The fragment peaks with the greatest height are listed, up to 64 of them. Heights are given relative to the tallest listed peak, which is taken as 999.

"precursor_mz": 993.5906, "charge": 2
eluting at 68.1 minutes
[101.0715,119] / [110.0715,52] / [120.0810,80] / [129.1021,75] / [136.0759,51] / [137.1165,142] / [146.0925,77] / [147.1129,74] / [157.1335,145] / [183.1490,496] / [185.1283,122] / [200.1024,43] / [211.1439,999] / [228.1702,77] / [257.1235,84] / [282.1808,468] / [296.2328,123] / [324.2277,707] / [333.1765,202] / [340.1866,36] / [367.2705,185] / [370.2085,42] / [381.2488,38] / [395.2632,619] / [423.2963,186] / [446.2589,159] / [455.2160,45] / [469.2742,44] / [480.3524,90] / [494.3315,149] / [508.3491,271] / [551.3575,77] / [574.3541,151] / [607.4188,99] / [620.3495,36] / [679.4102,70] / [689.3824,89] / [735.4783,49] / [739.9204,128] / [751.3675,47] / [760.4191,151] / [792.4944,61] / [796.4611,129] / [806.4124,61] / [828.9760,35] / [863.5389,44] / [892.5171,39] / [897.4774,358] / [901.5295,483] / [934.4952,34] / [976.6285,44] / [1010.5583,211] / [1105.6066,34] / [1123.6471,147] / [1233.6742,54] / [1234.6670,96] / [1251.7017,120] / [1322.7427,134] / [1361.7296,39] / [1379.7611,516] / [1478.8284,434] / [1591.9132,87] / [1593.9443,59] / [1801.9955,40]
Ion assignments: 147.11 = y(1) +K, 333.18 = y(3) +GE, 446.26 = y(4) +L, 574.35 = y(5) +K, 689.38 = y(6) +D, 760.42 = y(7) +A, 897.48 = y(8) +H, 1010.56 = y(9) +I, 1123.65 = y(10) +L, 1251.70 = y(11) +Q, 1322.74 = y(12) +A, 1379.76 = y(13) +G, 1478.83 = y(14) +V, 739.92 = y(14)++, 1591.91 = y(15) +I, 796.46 = y(15)++, 901.53 = y(17)++ +PL, 185.13 = b(2) +AL, 282.18 = b(3) +P, 395.26 = b(4) +L, 508.35 = b(5) +I, 607.42 = b(6) +V, 735.48 = b(8) +GA, 863.54 = b(9) +Q, 129.10 = y(1)-H2O, 1234.67 = y(11)-NH3, 892.52 = y(17)-H2O++, 157.13 = a(2), 367.27 = a(4), 480.35 = a(5), 183.15 = int LP-CO, 200.10 = int AQ, 211.14 = int LP, 257.12 = int GAQ, 324.23 = int LPL, 370.21 = int GAQL, 423.30 = int PLIV, 551.36 = int PLIVGA, 101.07 = immonium Q, 110.07 = immonium H
Interpretation: ALPLIVGAQLIHADKLGEK, 99%
Modifications: none
Theoretical neutral mass: 1985.1673 Da
Error: -0.4 ppm
Bond coverage: 16 of 18
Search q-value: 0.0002
From protein: Heterochromatin protein 1-binding protein 3 (HP1BP3, Q5SSJ5)
Protein positions: 15-33
Residues the ladder does not order: A1-L2, G17-E18

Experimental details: The sample originates from Homo sapiens. The sample: strain: HEK293T; material: nuclear extract pull-down; extract: mononucleosome pull-down, in-gel digest; bait: H2AK119ub1 mononucleosome and unmodified H2A mononucleosome mixed. The digestion used trypsin. Instrument: Q Exactive (fragmentation by HCD).